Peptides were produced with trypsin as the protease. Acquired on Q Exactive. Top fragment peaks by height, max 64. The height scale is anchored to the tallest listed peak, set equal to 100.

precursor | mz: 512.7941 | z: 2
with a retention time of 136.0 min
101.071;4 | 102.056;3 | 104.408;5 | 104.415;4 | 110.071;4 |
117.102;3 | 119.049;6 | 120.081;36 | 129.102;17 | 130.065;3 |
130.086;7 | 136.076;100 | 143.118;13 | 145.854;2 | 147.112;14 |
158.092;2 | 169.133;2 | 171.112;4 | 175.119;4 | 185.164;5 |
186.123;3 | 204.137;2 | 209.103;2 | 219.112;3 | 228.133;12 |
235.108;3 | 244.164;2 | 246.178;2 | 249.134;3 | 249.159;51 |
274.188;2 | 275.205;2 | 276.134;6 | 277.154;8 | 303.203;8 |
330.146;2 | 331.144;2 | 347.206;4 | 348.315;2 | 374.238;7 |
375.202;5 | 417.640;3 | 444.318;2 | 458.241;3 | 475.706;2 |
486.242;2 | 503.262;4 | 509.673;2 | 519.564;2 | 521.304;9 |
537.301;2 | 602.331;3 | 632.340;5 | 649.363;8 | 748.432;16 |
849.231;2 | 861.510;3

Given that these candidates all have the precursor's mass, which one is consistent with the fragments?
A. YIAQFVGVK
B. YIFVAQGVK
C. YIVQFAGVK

C: YIVQFAGVK. b and y ions that find a matching peak: 6 for A, 6 for B and 9 for C.

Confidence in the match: 99%
Matched peaks: 101.071 is Q immonium, 120.081 is F immonium, 129.102 is y1-H2O, 130.086 is y1-NH3, 136.076 is Y immonium, 147.112 is y1, 219.112 is internal FA, 228.133 is internal VQ, 246.178 is y2, 249.159 is a2, 276.134 is internal QF, 277.154 is b2, 303.203 is y3, 374.238 is y4, 375.202 is internal VQF, 521.304 is y5, 632.340 is y6-NH3, 649.363 is y6, 748.432 is y7, 861.510 is y8